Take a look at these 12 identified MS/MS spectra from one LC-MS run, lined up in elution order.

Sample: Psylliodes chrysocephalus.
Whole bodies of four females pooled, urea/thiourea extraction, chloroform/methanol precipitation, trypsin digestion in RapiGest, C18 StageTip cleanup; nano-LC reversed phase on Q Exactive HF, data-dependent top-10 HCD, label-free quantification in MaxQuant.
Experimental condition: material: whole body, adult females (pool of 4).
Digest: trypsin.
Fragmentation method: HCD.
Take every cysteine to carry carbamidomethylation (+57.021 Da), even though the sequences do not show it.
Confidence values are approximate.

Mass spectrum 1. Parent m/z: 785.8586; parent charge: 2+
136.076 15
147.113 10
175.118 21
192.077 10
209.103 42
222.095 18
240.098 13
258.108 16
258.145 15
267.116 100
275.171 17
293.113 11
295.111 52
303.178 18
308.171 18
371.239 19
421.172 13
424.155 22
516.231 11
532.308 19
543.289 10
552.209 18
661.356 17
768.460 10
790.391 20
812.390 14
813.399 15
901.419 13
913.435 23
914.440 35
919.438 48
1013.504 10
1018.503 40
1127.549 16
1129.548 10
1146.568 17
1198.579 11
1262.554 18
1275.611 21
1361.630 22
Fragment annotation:
y1 +K: 147.113
y2 +Q: 275.171
y5 +GTV: 532.308
y6 +E: 661.356
y7 +E: 790.391
y8 +E: 919.438
y9 +V: 1018.503
y10 +Q: 1146.568
y11 +E: 1275.611
b2 +MY: 295.111
b3 +E: 424.155
b4 +Q: 552.209
y2-NH3: 258.145
y8-H2O: 901.419
y10-NH3: 1129.548
a2: 267.116
internal EQ-H2O: 240.098
internal EQ: 258.108
internal YE: 293.113
internal YEQ: 421.172
imm. Y: 136.076
Ranked matches:
  MYEQVEEEGTVQK at M+1: 99%
Formula: C66H104N16O26S; Protein match: Glutathione synthetase (PSYICH_LOCUS11748, A0A9P0D8A1); Order taken from the database: M1-Y2, G9-V11

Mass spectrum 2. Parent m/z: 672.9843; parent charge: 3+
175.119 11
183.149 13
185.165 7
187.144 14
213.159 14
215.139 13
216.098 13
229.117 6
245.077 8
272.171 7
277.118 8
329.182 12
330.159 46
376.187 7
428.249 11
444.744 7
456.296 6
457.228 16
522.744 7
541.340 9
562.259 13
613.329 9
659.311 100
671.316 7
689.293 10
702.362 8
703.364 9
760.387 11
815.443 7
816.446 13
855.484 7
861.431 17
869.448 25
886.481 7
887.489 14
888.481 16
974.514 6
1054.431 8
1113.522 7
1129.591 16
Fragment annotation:
y1 +R: 175.119
y5: 562.259
y6 +P: 659.311
y6++: 330.159
y8 +PL: 869.448
y10 +DE: 1113.522
b7: 689.293
internal SGA: 216.098
internal NIT: 329.182
Ranked matches:
  MDSGANITIDEPLPGSNER at M+1: 90%
Formula: C82H134N24O33S; Protein match: K Homology domain-containing protein (PSYICH_LOCUS11688, A0A9P0GCQ7); Order taken from the database: M1-I7, T8-I9, D10-E11, P12-L13, G15-E18

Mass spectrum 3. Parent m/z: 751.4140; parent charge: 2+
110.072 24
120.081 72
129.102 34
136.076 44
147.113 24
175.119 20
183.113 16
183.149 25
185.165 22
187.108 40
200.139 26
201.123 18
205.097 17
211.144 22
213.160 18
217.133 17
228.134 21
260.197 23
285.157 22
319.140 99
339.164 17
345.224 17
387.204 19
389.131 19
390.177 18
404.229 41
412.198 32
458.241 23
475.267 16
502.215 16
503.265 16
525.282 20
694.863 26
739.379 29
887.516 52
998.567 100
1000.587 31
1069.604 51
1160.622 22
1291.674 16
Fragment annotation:
y1 +K: 147.113
y2 +I: 260.197
y8: 998.567
y9 +A: 1069.604
b2 +FG: 205.097
b3 +N: 319.140
b5 +IA: 503.265
y1-H2O: 129.102
a5: 475.267
internal GNI: 285.157
internal PWQ: 412.198
internal PWQL: 525.282
internal PWQLVD: 739.379
imm. F: 120.081
Ranked matches:
  FGNIAPWQLVDIK at M+1: 99%
Formula: C72H109N17O18; Protein match: Armadillo segment polarity protein (PSYICH_LOCUS15230, A0A9P0D6V0); Order taken from the database: F1-G2, P6-D11

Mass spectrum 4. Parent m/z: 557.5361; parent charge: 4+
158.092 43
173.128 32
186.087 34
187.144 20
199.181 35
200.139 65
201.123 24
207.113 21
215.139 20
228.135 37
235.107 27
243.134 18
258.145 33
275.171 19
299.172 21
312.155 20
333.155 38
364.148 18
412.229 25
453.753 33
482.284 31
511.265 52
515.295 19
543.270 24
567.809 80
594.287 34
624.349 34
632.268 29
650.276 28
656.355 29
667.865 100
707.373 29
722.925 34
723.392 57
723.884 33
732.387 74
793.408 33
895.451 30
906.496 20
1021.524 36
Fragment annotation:
y2 +QK: 275.171
y3 +H: 412.229
y4 +M: 543.270
y5 +L: 656.355
y6 +H: 793.408
y7 +L: 906.496
y7++: 453.753
y8 +D: 1021.524
y8++: 511.265
y9++ +I: 567.809
y10++ +L: 624.349
y11++ +S: 667.865
y12++ +E: 732.387
b2 +NA: 186.087
b3 +F: 333.155
b6 +SET: 650.276
y2-NH3: 258.145
b6-H2O: 632.268
a2: 158.092
internal SL-CO: 173.128
internal TL-CO: 187.144
internal SL: 201.123
internal FS-CO: 207.113
internal TL: 215.139
internal FS: 235.107
internal LE: 243.134
internal FSE: 364.148
Ranked matches:
  NAFSETLESLIDLHLMHQK at M+1: 99%
Formula: C98H156N26O31S; Protein match: Mitotic spindle assembly checkpoint protein MAD1 (PSYICH_LOCUS10147, A0A9P0D0F3); Order taken from the database: N1-A2, S4-T6, Q18-K19

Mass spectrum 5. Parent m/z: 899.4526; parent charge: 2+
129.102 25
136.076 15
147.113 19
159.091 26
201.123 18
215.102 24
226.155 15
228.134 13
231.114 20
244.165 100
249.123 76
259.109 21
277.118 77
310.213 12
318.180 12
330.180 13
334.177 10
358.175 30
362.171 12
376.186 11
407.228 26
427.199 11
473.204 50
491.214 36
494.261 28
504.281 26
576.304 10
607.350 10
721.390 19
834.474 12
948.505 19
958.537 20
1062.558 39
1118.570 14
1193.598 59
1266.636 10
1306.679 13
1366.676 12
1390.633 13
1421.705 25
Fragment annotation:
y1 +K: 147.113
y2 +P: 244.165
y3 +Y: 407.228
y4 +S: 494.261
y5 +L: 607.350
y6 +N: 721.390
y7 +L: 834.474
y8 +N: 948.505
y9 +N: 1062.558
y10 +M: 1193.598
y11 +I: 1306.679
y12 +D: 1421.705
b2 +EF: 277.118
b3 +V: 376.186
b4 +D: 491.214
y1-H2O: 129.102
y2-H2O: 226.155
b2-H2O: 259.109
b3-H2O: 358.175
b4-H2O: 473.204
a2: 249.123
internal LS: 201.123
internal VD: 215.102
internal NL: 228.134
internal FVD: 362.171
imm. Y: 136.076
Ranked matches:
  EFVDIMNNLNLSYPK at M+1: 99%
Formula: C81H125N19O25S; Protein match: Persulfide dioxygenase ETHE1, mitochondrial (PSYICH_LOCUS4897, A0A9P0CHT2); Order taken from the database: E1-F2

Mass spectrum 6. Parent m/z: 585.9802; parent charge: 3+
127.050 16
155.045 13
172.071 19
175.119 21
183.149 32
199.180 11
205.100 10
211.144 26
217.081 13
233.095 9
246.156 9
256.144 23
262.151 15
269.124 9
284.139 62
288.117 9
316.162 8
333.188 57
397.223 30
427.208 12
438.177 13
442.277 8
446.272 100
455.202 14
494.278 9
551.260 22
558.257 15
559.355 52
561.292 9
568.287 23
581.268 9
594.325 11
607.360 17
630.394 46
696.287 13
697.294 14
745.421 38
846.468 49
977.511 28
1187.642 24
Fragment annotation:
y1 +R: 175.119
y2 +A: 246.156
y3 +S: 333.188
y4 +I: 446.272
y5 +L: 559.355
y6 +A: 630.394
y7 +D: 745.421
y8 +T: 846.468
y9 +M: 977.511
y11 +PL: 1187.642
y11++: 594.325
b2 +GN: 172.071
b3 +P: 269.124
b4 +W: 455.202
b5 +I: 568.287
y3-NH3: 316.162
b2-NH3: 155.045
b4-NH3: 438.177
b5-NH3: 551.260
a4: 427.208
internal IP-CO: 183.149
internal MT-CO: 205.100
internal IP: 211.144
internal TD: 217.081
internal MT: 233.095
internal PW-CO: 256.144
internal PW: 284.139
internal TDA: 288.117
internal PWI: 397.223
internal PWIP: 494.278
internal PLMTD: 558.257
internal PWIPL: 607.360
Ranked matches:
  GNPWIPLMTDALISAR at M+1: 99%
Formula: C79H127N21O22S; Protein match: Glycylpeptide N-tetradecanoyltransferase (PSYICH_LOCUS3245, A0A9P0CL48); Order taken from the database: G1-N2, P6-L7

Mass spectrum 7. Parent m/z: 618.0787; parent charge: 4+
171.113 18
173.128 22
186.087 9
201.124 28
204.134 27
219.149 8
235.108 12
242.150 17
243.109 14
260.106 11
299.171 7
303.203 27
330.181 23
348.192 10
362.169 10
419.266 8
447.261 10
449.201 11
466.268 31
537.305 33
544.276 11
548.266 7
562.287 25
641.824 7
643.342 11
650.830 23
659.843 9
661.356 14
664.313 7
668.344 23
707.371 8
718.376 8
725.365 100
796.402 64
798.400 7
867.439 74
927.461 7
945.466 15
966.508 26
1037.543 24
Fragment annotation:
y2 +GK: 204.134
y3 +V: 303.203
y4 +Y: 466.268
y5 +A: 537.305
y6 +M: 668.344
y7 +G: 725.365
y8 +A: 796.402
y9 +A: 867.439
y10 +V: 966.508
y11 +A: 1037.543
b2 +LS: 201.124
b3 +F: 348.192
b4 +V: 447.261
b5 +D: 562.287
b6 +V: 661.356
b7 +G: 718.376
y14-NH3++: 659.843
b3-H2O: 330.181
b5-H2O: 544.276
b6-H2O: 643.342
b10-H2O: 945.466
a2: 173.128
a4: 419.266
internal LG: 171.113
internal GQ: 186.087
internal SF: 235.108
internal GLA: 242.150
internal GQG: 243.109
internal AGM: 260.106
internal LGQ: 299.171
internal FVD: 362.169
internal SFVD: 449.201
Ranked matches:
  LSFVDVGTGSLGQGLAVAAGMAYVGK at M+1: 99%
Formula: C110H178N28O34S; Protein match: transketolase (PSYICH_LOCUS14143, A0A9P0DD90); Order taken from the database: L1-S2, T8-L15, G25-K26

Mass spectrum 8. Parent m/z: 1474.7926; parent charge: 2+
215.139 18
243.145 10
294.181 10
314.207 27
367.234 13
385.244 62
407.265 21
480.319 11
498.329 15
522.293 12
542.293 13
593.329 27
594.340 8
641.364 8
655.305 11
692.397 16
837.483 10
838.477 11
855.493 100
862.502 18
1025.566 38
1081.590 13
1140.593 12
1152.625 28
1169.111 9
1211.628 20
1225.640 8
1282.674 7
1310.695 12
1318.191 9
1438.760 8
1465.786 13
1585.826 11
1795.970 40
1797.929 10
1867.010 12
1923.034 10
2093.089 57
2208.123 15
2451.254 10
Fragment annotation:
y2 +FK: 294.181
y3 +L: 407.265
y4 +D: 522.293
y5 +A: 593.329
y6 +V: 692.397
y8 +GL: 862.502
y9 +Y: 1025.566
y10 +D: 1140.593
y11 +A: 1211.628
y12 +V: 1310.695
y13 +Q: 1438.760
y14 +F: 1585.826
y16 +PI: 1795.970
y17 +A: 1867.010
y19 +PE: 2093.089
y20 +D: 2208.123
y22++ +NK: 1225.640
b2 +TI: 215.139
b3 +V: 314.207
b4 +A: 385.244
b5 +I: 498.329
b8 +NKD: 855.493
b10 +PE: 1081.590
b11 +A: 1152.625
b18: 1923.034
b4-H2O: 367.234
b5-H2O: 480.319
b8-H2O: 837.483
precursor-NH3++: 1465.786
internal NK: 243.145
Ranked matches:
  TIVAINKDPEAPIFQVADYGLVADLFK at M+1: 99%
Formula: C138H215N31O40; Protein match: Electron transfer flavoprotein subunit alpha (PSYICH_LOCUS4205, A0A9P0CMN7); Order taken from the database: T1-I2, N6-K7, P9-E10, P12-I13, G20-L21, F26-K27

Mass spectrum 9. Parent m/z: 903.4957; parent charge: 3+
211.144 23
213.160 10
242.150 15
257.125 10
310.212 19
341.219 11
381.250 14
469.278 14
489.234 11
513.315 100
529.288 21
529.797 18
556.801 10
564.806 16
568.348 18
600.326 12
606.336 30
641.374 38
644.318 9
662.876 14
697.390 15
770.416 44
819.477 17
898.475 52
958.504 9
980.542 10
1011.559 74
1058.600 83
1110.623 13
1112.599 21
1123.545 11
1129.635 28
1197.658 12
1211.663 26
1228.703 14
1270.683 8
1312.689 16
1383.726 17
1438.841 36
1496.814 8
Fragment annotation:
y4: 513.315
y5 +Q: 641.374
y6 +E: 770.416
y7 +Q: 898.475
y8 +L: 1011.559
y9 +V: 1110.623
y10 +S: 1197.658
y11 +D: 1312.689
y12 +A: 1383.726
y13 +L: 1496.814
b2 +VL: 213.160
b3 +Q: 341.219
b4 +Q: 469.278
b5 +V: 568.348
b6 +E: 697.390
b10: 1112.599
b11 +V: 1211.663
b9-H2O: 980.542
internal LQ: 242.150
internal QQ: 257.125
Ranked matches:
  VLQQVESTLNVLADSVLQEQPQLR at M+1: 99%
Formula: C117H199N33O40; Protein match: Dynein heavy chain, cytoplasmic (PSYICH_LOCUS14417, A0A9P0D5D5); Order taken from the database: V1-L2, S7-N10, P21-R24

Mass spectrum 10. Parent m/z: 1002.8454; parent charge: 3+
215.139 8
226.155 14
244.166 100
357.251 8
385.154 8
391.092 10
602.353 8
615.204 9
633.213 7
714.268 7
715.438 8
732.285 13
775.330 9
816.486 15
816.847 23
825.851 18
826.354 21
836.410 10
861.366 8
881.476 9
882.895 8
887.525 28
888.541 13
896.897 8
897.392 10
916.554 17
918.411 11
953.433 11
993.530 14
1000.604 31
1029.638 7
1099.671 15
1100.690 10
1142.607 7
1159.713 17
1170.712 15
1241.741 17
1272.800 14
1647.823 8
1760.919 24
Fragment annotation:
y5: 602.353
y6 +L: 715.438
y7 +T: 816.486
y8 +A: 887.525
y9 +L: 1000.604
y10 +V: 1099.671
y11 +A: 1170.712
y12 +A: 1241.741
b15++: 775.330
b16++ +T: 825.851
b19++ +IAA: 953.433
b16-H2O++: 816.847
b16++ isotope: 826.354
Ranked matches:
  LPSGNPQHDQGTSDDTIAAVLATLNEVIK at M+2: 85%
  something else: 15%
Formula: C128H210N36O47; Protein match: Catenin delta-2 (PSYICH_LOCUS4354, A0A9P0CPS3); Order taken from the database: L1-D15, N25-K29

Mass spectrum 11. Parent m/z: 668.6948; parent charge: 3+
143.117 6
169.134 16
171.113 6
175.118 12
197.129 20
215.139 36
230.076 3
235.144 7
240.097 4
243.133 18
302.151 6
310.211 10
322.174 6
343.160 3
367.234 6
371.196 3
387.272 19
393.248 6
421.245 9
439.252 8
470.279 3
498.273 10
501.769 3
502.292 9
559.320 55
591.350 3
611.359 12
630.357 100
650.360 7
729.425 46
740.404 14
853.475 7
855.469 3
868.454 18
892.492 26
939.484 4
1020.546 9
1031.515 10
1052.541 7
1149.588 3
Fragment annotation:
y1 +R: 175.118
y3 +VI: 387.272
y4 +D: 502.292
y5 +G: 559.320
y6 +A: 630.357
y7 +V: 729.425
y8 +Y: 892.492
y9 +Q: 1020.546
y10 +E: 1149.588
b2 +EL: 243.133
b4 +PV: 439.252
b7 +LGM: 740.404
b8 +L: 853.475
y9-H2O++: 501.769
b3-H2O: 322.174
b4-H2O: 421.245
b6-H2O: 591.350
a2: 215.139
internal LG-CO: 143.117
internal PV-CO: 169.134
internal LG: 171.113
internal PV: 197.129
internal LGM: 302.151
internal LPV: 310.211
internal VAGD: 343.160
internal PVLG: 367.234
internal PVLGM: 498.273
internal PVLGML: 611.359
Ranked matches:
  ELPVLGMLEQYVAGDVIR at M+2: 99%
Formula: C90H148N22O27S; Protein match: Adenylate kinase 9 (PSYICH_LOCUS1981, A0A9P0G8M0); Order taken from the database: E1-L2, P3-V4, L5-M7, V16-I17

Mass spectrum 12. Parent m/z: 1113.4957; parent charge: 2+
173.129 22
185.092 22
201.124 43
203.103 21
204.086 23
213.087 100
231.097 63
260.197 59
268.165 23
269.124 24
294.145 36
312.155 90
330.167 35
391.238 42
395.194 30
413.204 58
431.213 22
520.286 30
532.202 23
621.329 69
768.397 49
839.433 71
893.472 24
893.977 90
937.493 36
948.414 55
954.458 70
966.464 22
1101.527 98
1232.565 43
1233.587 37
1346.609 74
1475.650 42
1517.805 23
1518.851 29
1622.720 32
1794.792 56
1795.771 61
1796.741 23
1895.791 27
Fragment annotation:
y2 +LK: 260.197
y3 +M: 391.238
y4 +E: 520.286
y5 +T: 621.329
y6 +F: 768.397
y7 +A: 839.433
y8 +D: 954.458
y9 +F: 1101.527
y10 +M: 1232.565
y11 +N: 1346.609
y12 +E: 1475.650
y13 +F: 1622.720
y15 +N[Deamidated]G: 1794.792
y16++ +T: 948.414
b2 +ET: 231.097
b3 +V: 330.167
b4 +T: 431.213
b2-H2O: 213.087
b3-H2O: 312.155
b4-H2O: 413.204
a2: 203.103
internal TV-CO: 173.129
internal TV: 201.124
Ranked matches:
  ETVTN[Deamidated]GFENMFDAFTEMLK at M+1: 90%
Formula: C98H145N21O34S2; Protein match: Prostaglandin reductase 1 (PSYICH_LOCUS2548, A0A9P0G3Z1); Order taken from the database: E1-T2, N5-G6, L18-K19